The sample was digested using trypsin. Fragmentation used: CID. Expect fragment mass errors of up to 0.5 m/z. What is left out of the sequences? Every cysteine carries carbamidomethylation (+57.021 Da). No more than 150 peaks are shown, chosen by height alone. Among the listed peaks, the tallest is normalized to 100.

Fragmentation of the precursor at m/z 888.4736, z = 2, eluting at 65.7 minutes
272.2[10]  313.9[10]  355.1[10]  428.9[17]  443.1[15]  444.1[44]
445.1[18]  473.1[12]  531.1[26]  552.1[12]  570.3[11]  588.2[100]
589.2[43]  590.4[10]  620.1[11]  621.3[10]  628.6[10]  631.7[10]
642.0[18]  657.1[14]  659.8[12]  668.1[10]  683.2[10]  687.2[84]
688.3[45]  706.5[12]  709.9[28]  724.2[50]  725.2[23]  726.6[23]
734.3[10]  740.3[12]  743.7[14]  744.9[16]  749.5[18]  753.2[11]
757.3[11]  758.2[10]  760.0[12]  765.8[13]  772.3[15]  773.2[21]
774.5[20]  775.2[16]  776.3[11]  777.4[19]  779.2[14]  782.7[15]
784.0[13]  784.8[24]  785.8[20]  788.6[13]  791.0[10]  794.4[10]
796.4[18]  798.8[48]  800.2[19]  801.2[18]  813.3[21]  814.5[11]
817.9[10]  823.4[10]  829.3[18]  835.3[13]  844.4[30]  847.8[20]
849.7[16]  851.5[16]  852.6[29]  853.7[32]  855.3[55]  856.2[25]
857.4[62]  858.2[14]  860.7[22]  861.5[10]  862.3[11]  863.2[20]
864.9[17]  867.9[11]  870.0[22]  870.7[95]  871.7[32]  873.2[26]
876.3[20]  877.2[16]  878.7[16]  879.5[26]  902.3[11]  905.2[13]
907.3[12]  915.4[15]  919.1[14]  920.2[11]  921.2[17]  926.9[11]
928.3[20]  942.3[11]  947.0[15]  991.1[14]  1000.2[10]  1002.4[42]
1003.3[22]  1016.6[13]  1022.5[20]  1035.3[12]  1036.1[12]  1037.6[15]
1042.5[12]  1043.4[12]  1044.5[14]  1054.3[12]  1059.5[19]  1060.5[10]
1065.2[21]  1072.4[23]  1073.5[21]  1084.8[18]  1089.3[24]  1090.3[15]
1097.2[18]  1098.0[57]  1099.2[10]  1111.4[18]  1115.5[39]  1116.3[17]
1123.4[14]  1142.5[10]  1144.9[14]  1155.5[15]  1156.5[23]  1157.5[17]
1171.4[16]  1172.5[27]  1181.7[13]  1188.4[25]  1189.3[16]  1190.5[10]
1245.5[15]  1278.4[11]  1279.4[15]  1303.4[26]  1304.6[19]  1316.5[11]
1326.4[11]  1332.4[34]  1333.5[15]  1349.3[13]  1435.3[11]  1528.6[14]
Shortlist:
- LDIMFNNAGIVGSPVTK	firm, 99%
Modified residues: none
Elemental formula: C79H130N20O24S
Precursor error: +2.2 ppm
Measured neutral mass: 1774.933 Da
Order not shown by the fragments: L1-M4, P14-V15, T16-K17
Ion assignments: a3 at 313.9 | y4 at 444.1 | b4 at 473.1 | y5 at 531.1 | y6 at 588.2 | y6 13C at 589.2 | b5 at 620.1 | y7 at 687.2 | y7 13C at 688.3 | b6 at 734.3 | y8 at 800.2 | y9 at 857.4 | y9 13C at 858.2 | precursor-H2O^2 at 879.5 | b8-NH3 at 902.3 | b8 at 919.1 | y10 at 928.3 | y11 at 1042.5 | b10-NH3 at 1072.4 | b10 at 1089.3 | b10 13C at 1090.3 | y12 at 1156.5 | y12 13C at 1157.5 | b11-NH3 at 1171.4 | b11 at 1188.4 | b11 13C at 1189.3 | b12 at 1245.5 | y13 at 1303.4 | y13 13C at 1304.6 | b13 at 1332.4 | b13 13C at 1333.5 | b15 at 1528.6